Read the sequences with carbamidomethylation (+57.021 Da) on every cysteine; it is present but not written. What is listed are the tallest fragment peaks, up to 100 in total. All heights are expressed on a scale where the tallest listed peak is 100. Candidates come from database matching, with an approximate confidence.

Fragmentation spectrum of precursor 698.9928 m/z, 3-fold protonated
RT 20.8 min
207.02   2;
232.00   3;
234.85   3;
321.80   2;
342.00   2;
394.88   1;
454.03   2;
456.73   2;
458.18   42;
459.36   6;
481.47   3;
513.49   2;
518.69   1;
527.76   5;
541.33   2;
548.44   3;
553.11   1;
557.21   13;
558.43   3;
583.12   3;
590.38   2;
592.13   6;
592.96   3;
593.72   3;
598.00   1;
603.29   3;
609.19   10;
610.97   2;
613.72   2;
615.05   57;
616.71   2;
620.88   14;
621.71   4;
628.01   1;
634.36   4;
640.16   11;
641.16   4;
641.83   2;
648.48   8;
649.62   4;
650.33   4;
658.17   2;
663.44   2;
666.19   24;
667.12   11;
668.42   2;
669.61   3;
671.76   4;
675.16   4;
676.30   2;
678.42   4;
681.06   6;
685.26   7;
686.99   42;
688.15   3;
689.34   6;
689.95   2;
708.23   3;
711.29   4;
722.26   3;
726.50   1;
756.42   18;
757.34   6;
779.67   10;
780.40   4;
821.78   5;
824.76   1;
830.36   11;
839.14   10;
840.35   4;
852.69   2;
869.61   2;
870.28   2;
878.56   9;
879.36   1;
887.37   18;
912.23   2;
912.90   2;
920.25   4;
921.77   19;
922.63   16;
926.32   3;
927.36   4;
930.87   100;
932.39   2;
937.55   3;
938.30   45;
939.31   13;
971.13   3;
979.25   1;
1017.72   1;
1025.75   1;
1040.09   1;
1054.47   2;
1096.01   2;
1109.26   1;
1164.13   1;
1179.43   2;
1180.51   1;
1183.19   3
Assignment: AYSNTDM(ox)AEAIGQSVGHTAR
Estimated probability: 0.99
Calculated monoisotopic mass: 2093.9436 Da
Error: +6.2 ppm
Share of listed intensity explained: 24%
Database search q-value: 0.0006
Species: Trichococcus patagoniensis
Precursor neutral mass: 2093.957 Da
Order not shown by the fragments: A1-Y2, D6-G12, Q13-R20
Annotated peaks: 779.67 -> y_15++, 830.36 -> y_16++, 887.37 -> y_17++, 930.87 -> y_18++, 620.88 -> b_12++, 878.56 -> y_17-H2O++, 207.02 -> a_2, 640.16 -> y_6 or y_13-H2O++

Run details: Sample from Trichococcus patagoniensis. The sample: strain: DSM 18806T; material: cells; treatment: growth at 30 °C; extract: French press lysate, in-gel tryptic digest; fraction: gel slice c. Digest: trypsin. Instrument: LTQ Orbitrap (fragmentation by CID). Fragment tolerance: 0.5 m/z.